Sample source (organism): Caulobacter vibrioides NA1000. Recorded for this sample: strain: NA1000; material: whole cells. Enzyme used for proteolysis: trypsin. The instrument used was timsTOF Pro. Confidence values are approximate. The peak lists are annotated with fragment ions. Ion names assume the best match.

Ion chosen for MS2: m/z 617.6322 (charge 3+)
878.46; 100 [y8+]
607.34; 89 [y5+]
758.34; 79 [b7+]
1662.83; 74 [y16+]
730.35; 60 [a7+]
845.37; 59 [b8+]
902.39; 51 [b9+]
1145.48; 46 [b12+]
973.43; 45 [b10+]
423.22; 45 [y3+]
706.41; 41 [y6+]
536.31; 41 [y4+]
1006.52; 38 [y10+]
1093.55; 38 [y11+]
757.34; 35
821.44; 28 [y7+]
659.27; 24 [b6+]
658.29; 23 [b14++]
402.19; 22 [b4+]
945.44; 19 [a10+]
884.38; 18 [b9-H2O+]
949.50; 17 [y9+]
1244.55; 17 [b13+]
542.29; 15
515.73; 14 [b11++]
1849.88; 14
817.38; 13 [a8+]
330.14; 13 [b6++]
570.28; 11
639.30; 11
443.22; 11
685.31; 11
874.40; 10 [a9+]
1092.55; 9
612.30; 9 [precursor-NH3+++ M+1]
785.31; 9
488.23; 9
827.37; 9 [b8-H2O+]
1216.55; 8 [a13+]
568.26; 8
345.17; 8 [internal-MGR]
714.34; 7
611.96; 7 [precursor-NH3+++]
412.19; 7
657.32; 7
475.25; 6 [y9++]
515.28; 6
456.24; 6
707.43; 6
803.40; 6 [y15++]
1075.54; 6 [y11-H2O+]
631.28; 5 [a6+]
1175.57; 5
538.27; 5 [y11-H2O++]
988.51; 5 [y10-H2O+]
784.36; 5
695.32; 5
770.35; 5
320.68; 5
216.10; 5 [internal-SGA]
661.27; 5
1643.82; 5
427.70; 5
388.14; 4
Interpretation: GMGRPC(cam)VSGAGDVAIFEK
Confidence: 99%
Modifications: carbamidomethylation on C6
Theoretical neutral mass: 1849.8815 Da
Error: -3.6 ppm
Matched intensity: 83%
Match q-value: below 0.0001
Protein: Pyruvate, phosphate dikinase (CCNA_01538, A0A0H3C7L8)
Residues: 482-499